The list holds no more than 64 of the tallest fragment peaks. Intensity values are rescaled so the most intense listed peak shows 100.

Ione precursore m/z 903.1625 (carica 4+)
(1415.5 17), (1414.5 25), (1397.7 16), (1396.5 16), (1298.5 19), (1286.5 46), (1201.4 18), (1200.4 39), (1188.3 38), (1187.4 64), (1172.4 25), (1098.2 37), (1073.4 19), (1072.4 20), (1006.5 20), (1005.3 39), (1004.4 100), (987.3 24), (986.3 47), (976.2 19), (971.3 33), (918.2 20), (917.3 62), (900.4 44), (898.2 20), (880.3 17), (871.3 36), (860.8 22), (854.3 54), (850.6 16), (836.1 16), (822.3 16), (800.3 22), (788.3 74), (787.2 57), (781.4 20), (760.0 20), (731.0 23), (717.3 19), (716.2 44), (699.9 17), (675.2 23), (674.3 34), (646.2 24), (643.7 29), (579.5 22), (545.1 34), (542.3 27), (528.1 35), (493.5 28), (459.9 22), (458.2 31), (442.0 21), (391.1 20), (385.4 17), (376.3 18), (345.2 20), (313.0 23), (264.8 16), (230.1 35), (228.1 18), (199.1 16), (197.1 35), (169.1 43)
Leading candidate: (tmt)-DISEGGESPVVQS(ph)DEEEVQVDTALATSHTDR (prob. 0.95)
PTMs: a TMT 6/10/11-plex tag on the N-terminus and phosphorylation on S13 | Formula: C142[13C]4H235N39[15N]O64P | Calculated monoisotopic mass: 3608.6206 Da | Precursor mass error: +0.1 ppm | Backbone bonds with an ion: 19 of 30 | Species: Homo sapiens | Order not shown by the fragments: P9-V10, V11-E16, E17-V18, T26-S27, T29-R31
Identified fragments:
m/z 1004.4: b(8)
m/z 788.3: b(6)
m/z 1187.4: y(11)
m/z 917.3: b(7)
m/z 787.2: y(7)
m/z 986.3: b(8)-H2O
m/z 1286.5: y(12)
m/z 900.4: y(8)
m/z 716.2: y(6)
m/z 1005.3: b(8)+i
m/z 1200.4: b(10)
m/z 1188.3: y(11)+i
m/z 1098.2: b(18)^2
m/z 871.3: b(15)-H3PO4^2
m/z 528.1: y(4)
m/z 674.3: b(4)
m/z 545.1: b(3)
m/z 971.3: y(9)
m/z 458.2: b(2)
m/z 643.7: y(12)^2
m/z 1414.5: y(13)
m/z 646.2: a(4)
m/z 987.3: b(8)-H2O+i
m/z 345.2: b(1)
m/z 391.1: y(3)
m/z 1072.4: y(10)
m/z 918.2: b(7)+i
m/z 717.3: y(6)+i
m/z 1201.4: b(10)+i
m/z 1415.5: y(13)+i
m/z 1396.5: y(13)-H2O
m/z 822.3: y(15)^2
m/z 1397.7: y(13)-H2O+i
m/z 264.8: y(4)^2

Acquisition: In terms of species, the sample is from Homo sapiens. The sample: material: liver biopsy; clinical group: chronic hepatitis C virus infection; treatment: before and after direct-acting antiviral therapy mixed in TMT plex. The mass spectrometer was Orbitrap Fusion. The fragment scans are low resolution (about ±0.5 m/z).